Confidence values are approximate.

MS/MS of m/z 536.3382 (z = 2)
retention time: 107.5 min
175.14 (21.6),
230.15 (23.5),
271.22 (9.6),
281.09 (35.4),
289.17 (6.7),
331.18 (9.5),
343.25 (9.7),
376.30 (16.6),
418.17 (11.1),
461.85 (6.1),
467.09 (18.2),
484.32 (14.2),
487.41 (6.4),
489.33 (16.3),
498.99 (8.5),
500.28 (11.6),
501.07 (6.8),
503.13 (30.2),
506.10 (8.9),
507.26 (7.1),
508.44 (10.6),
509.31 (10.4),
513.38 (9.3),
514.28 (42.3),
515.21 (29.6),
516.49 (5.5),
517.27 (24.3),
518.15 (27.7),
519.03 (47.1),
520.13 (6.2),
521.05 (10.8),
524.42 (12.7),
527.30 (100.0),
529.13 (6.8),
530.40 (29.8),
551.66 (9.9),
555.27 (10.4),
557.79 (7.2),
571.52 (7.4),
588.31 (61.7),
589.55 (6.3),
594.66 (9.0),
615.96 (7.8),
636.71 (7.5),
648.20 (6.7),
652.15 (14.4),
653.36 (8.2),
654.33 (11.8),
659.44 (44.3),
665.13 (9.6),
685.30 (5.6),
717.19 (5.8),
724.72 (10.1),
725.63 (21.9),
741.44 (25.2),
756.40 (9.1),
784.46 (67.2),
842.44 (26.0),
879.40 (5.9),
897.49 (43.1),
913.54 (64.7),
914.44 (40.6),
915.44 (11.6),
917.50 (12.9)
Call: [+229.1629]-TSVAPVLR
Reliability: 0.99
Modifications: a TMT 6/10/11-plex tag on the N-terminus
Monoisotopic mass: 1070.6651 Da
Error: -3.0 ppm
Explained intensity: 35%
Protein match: Polypyrimidine tract-binding protein 1 (Ptbp1, Q00438)
Protein positions: 114-121
Precursor neutral mass: 1070.662 Da
Specificity: one end was not made by the enzyme
Assigned peaks: 175.14 = y1; 331.18 = b1; 418.17 = b2; 484.32 = y4; 489.33 = a3; 517.27 = b3; 527.30 = prec-H2O²⁺; 555.27 = y5; 588.31 = b4; 654.33 = y6; 685.30 = b5; 741.44 = y7; 784.46 = b6; 879.40 = b7-H2O; 897.49 = b7

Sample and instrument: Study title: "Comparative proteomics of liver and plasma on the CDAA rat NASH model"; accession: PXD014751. Taxonomy: Rattus norvegicus. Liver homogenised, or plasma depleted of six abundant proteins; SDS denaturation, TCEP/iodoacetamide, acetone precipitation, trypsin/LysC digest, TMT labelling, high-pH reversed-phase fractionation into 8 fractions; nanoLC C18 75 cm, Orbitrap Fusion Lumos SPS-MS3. Sample details: strain: Han Wistar (RjHan:WI); time: 12 weeks on diet; diet: CDAA and CSAA animals mixed in one TMT plex. The sample was digested using trypsin. Fragment spectra were generated by CID and measured on Orbitrap Fusion Lumos. Fragment masses are of low resolution, good to about 0.5 m/z.